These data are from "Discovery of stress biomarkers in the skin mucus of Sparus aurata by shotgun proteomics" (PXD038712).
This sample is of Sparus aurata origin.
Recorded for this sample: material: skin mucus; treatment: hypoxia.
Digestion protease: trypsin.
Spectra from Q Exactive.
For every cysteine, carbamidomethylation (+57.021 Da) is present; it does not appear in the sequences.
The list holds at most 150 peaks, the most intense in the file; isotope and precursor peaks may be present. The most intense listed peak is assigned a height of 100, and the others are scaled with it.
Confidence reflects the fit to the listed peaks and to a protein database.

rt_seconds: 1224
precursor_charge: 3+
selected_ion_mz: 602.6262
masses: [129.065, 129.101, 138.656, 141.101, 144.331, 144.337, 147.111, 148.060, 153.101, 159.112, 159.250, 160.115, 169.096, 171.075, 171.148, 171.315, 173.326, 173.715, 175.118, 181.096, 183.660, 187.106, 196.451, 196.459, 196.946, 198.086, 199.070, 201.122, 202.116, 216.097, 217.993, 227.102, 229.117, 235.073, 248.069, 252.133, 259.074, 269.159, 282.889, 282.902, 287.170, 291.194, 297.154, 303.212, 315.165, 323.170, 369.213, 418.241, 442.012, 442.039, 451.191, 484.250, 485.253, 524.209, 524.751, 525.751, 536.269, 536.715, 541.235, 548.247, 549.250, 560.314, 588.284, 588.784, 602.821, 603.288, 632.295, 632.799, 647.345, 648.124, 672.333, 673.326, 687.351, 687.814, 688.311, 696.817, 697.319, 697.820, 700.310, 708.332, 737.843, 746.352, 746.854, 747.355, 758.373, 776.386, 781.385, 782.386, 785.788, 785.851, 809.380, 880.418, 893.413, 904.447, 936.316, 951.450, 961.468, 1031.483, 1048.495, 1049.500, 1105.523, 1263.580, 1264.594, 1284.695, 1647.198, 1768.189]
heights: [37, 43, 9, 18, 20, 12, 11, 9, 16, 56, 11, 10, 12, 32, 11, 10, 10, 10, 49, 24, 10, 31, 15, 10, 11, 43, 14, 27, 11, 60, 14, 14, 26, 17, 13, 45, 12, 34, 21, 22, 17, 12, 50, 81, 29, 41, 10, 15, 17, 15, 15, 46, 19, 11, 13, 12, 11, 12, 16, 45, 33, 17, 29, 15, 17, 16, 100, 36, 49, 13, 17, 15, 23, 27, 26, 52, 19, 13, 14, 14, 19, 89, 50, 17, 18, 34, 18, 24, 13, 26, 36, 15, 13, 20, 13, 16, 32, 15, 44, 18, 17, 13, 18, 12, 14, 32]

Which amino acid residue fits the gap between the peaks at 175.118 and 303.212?
Spacing 128.094 -> lysine (K), residue mass 128.095.

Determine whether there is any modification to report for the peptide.
No reportable modification.

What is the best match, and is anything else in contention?
GASVVESQSGQESAADKR 99%

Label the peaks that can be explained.
632.295 → y12(2+)
746.352 → y14(2+)
303.212 → y2
216.097 → b3
159.112 → internal SV-28
696.817 → y13(2+)
746.854 → y14(2+) 13C
297.154 → b4-18
175.118 → y1
647.345 → y6
1048.495 → y10
198.086 → b3-18
129.065 → b2
632.799 → y12(2+) 13C
776.386 → y7
961.468 → y9
187.106 → internal SV
315.165 → b4
201.122 → internal VE-28
687.814 → y13-18(2+)
229.117 → internal VE
688.311 → y13-18(2+) 13C
904.447 → y8
697.319 → y13(2+) 13C
737.843 → y14-17(2+)
1049.500 → y10 13C
1264.594 → y12 13C
560.314 → y5
287.170 → a4
747.355 → y14(2+) 13C2
418.241 → y3
1263.580 → y12
524.751 → y10(2+)
697.820 → y13(2+) 13C2
169.096 → internal SV-18
160.115 → internal SV-28 13C

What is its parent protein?
Neurabin-1 (ppp1r9ala, A0A671YJA8), residues 987 to 1004.

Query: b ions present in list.
b2, b3 and b4.